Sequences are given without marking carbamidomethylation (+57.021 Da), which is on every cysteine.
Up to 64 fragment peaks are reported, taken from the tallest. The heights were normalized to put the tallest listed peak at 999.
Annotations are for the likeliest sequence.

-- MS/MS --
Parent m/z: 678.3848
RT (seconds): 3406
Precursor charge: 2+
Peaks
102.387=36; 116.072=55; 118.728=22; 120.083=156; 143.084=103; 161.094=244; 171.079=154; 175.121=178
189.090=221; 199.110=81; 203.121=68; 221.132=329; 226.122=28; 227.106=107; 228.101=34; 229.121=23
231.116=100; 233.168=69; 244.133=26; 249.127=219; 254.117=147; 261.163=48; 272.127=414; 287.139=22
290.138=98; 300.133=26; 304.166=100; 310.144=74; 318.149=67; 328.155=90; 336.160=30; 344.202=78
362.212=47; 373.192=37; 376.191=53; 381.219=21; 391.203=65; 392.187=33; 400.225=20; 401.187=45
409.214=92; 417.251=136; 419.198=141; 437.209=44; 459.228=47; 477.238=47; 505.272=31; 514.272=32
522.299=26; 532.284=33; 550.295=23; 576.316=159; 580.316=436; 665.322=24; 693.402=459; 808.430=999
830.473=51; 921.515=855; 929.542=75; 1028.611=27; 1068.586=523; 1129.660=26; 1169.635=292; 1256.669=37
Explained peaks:
  830.473 y(7)
  929.542 y(8)
  1028.611 y(9)
  1129.660 y(10)
  227.106 b(2)
  328.155 b(3)
  310.144 b(3)-H2O
  409.214 b(4)-H2O
  199.110 a(2)
Possible peptides:
1. (+26)-EATVVELNDLVK (very weak, 35%)
Neutral mass: 1354.755 Da

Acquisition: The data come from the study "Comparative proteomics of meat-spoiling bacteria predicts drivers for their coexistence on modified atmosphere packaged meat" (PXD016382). The sample: material: bacterial cells; medium: meat simulation medium; time: exponential growth phase. Protein cleavage by trypsin. Fragmentation: HCD; instrument: Q Exactive HF-X.